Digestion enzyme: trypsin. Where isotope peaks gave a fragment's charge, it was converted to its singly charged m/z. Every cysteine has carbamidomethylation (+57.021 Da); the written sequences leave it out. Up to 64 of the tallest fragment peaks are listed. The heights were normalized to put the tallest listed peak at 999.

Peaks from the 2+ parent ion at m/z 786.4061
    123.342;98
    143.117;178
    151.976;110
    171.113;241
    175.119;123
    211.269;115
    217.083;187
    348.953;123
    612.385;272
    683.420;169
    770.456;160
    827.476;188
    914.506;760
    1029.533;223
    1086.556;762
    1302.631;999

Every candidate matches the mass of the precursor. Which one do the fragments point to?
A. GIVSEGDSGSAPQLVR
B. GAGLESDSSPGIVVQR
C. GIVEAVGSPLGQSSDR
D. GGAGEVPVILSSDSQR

Chosen: A (GIVSEGDSGSAPQLVR). Ion types: b and y; matched: 10 for A, 1 for B, 3 for C and 1 for D.

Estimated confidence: 99%
Identified fragments: {"143.117": "a2", "171.113": "b2", "175.119": "y1", "217.083": "internal SE", "612.385": "y5", "683.420": "y6", "770.456": "y7", "827.476": "y8", "914.506": "y9", "1029.533": "y10", "1086.556": "y11", "1302.631": "y13"}